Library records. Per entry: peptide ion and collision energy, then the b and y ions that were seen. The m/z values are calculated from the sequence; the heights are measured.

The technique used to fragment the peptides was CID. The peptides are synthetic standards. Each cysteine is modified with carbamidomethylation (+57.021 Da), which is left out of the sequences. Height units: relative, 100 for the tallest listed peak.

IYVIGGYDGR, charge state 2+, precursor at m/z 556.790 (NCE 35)
175.119 1 y1
232.140 4 y2
277.155 48 b2
347.167 5 y3
376.223 50 b3
418.717 7 y8^2
489.307 28 b4
500.248 6 y9^2
510.231 7 y4
546.329 14 b5
567.252 28 y5
603.350 4 b6
624.274 100 y6
737.358 69 y7
766.413 4 b7
836.426 67 y8
881.440 4 b8
999.489 4 y9

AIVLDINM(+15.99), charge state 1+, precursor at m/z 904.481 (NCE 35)
280.096 10 y2
284.197 4 b3
393.180 14 y3
397.281 11 b4
508.207 31 y4
512.308 67 b5
621.291 47 y5
625.392 100 b6
720.360 40 y6
739.435 54 b7
833.444 20 y7

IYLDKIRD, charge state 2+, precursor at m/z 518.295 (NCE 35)
266.166 3 y4^2
277.155 41 b2
290.146 8 y2
323.680 3 y5^2
380.222 39 y6^2
390.239 4 b3
403.230 18 y3
451.777 30 b7^2
461.753 97 y7^2
505.266 9 b4
531.325 34 y4
633.361 2 b5
646.352 52 y5
746.445 4 b6
759.436 100 y6
922.499 8 y7

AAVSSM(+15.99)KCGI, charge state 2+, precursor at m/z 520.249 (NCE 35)
189.123 8 y2
242.150 25 b3
329.182 14 b4
346.176 1 b7^2
349.154 9 y3
356.162 4 y6^2
399.678 10 y7^2
416.214 4 b5
426.191 10 b8^2
449.212 89 y8^2
454.702 24 b9^2
477.249 18 y4
484.731 8 y9^2
563.249 8 b6
624.284 20 y5
691.344 9 b7
711.316 42 y6
798.348 100 y7
851.375 23 b8
897.417 11 y8
908.396 17 b9

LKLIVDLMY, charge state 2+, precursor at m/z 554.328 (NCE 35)
182.081 23 y1
242.186 8 b2
313.122 23 y2
355.270 5 b3
398.271 2 b7^2
426.206 17 y3
463.791 24 b8^2
468.354 36 b4
497.786 5 y8^2
541.233 23 y4
567.423 60 b5
640.301 33 y5
682.450 16 b6
753.385 6 y6
795.534 29 b7
866.469 19 y7
926.574 100 b8
994.564 5 y8